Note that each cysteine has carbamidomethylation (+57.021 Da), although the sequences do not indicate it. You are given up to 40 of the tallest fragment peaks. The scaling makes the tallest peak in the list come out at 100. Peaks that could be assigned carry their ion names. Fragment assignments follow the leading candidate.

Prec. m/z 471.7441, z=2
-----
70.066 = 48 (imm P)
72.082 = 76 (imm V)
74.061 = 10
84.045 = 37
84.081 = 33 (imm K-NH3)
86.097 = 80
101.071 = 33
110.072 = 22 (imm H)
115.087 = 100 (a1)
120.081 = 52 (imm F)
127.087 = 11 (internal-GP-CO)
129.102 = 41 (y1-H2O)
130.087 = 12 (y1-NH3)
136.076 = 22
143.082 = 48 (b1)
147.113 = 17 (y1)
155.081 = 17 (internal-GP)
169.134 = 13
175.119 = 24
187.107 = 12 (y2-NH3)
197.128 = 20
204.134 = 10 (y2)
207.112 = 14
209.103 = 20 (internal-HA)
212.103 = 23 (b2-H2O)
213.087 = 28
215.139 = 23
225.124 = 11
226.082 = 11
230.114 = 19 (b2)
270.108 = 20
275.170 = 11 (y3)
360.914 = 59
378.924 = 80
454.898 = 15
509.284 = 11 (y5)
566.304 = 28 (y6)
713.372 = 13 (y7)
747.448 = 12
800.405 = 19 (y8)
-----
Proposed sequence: [Carbamyl]-VSFGPHAGK
Confidence: confident, 99%
Runners-up: n/a
Modifications: carbamylation on the N-terminus; Molecular formula: C42H63N13O12; Calculated monoisotopic mass: 941.4719 Da; Precursor error: +1.8 ppm; Share of listed intensity explained: 56%; Protein match: Large ribosomal subunit protein eL14 (RPL14, P50914); Position in protein: 15-23; Protein's organism: Homo sapiens; Order not shown by the fragments: P5-H6

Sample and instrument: Origin (species): Homo sapiens. Sample details: material: lung tissue; clinical group: lung squamous cell carcinoma tumor; method: label-free LC-MS/MS, Q Exactive, basic reversed-phase fractionation; fraction: bRPLC fraction 10. MS2 fragmentation method: HCD.